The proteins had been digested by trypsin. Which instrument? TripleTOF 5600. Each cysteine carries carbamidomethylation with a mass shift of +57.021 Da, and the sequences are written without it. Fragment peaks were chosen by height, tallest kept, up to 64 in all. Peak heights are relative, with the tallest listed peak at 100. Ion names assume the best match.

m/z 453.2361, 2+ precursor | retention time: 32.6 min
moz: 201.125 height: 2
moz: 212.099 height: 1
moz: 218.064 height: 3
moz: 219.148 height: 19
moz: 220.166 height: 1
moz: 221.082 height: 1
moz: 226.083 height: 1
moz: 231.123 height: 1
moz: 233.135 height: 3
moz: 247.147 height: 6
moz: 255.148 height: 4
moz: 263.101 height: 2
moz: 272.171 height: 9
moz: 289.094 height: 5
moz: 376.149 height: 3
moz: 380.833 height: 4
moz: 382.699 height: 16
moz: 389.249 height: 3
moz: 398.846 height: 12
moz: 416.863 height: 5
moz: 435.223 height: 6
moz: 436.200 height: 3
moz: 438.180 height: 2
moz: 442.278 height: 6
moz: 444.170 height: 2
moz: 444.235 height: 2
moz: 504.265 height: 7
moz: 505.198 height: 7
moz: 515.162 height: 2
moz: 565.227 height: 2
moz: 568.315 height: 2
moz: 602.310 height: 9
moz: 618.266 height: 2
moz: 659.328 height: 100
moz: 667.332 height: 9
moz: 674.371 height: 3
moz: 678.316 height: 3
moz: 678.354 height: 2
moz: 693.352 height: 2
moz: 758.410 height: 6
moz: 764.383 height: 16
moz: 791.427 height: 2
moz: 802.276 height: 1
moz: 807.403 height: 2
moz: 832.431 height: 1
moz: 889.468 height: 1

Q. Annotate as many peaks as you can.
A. 272.17 y2, 442.28 y4, 602.31 y5, 659.33 y6, 758.41 y7, 247.15 b2, 255.15 y2-NH3, 219.15 a2, 444.24 precursor-H2O++

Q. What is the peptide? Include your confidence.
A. FVGCAVPR
Chance of being right: 0.99
Next best: none

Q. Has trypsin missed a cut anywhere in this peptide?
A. It has none.

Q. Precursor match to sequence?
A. theoretical_mz=453.2367; error=-1.4 ppm.

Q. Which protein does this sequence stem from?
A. SMP-30/Gluconolactonase/LRE-like region domain-containing protein (LOC110519912, A0A8K9XGU1), residues 267 to 274 (not unique: other genes encoding it, 1).